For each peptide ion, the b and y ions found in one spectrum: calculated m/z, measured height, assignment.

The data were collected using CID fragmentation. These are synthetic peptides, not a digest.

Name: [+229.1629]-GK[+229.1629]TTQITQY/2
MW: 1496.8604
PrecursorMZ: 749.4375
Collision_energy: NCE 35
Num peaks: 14
310.140 2 y2
411.187 3 y3
423.776 7 b4 2+
487.805 72 b5 2+
544.347 78 b6 2+
594.871 93 b7 2+
644.450 24 b2
652.330 1 y5
658.901 100 b8 2+
846.545 6 b4
974.604 22 b5
1087.688 30 b6
1188.735 18 b7
1211.683 1 y8

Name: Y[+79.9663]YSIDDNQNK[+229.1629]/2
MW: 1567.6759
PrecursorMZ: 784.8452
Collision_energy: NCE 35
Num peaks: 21
376.276 56 y1
407.100 40 b2
424.227 3 y5 2+
481.741 5 y6 2+
490.319 63 y2
494.132 38 b3
538.283 4 y7 2+
581.799 100 y8 2+
607.216 9 b4
618.377 32 y3
663.330 7 y9 2+
722.243 27 b5
732.420 78 y4
837.270 8 b6
847.447 34 y5
951.313 9 b7
962.474 87 y6
1075.558 15 y7
1079.372 10 b8
1162.590 9 y8
1193.415 7 b9

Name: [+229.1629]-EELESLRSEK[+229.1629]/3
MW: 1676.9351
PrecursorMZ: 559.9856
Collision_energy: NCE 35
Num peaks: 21
253.163 1 y2 2+
359.213 7 b1
374.729 3 y4 2+
376.276 19 y1
431.271 5 y5 2+
474.787 100 y6 2+
488.255 22 b2
505.318 12 y2
539.309 4 y7 2+
543.803 24 b7 2+
587.319 4 b8 2+
592.350 41 y3
595.851 38 y8 2+
601.339 14 b3
651.841 12 b9 2+
660.372 41 y9 2+
730.382 46 b4
748.451 1 y4
817.414 16 b5
930.498 4 b6
948.568 1 y6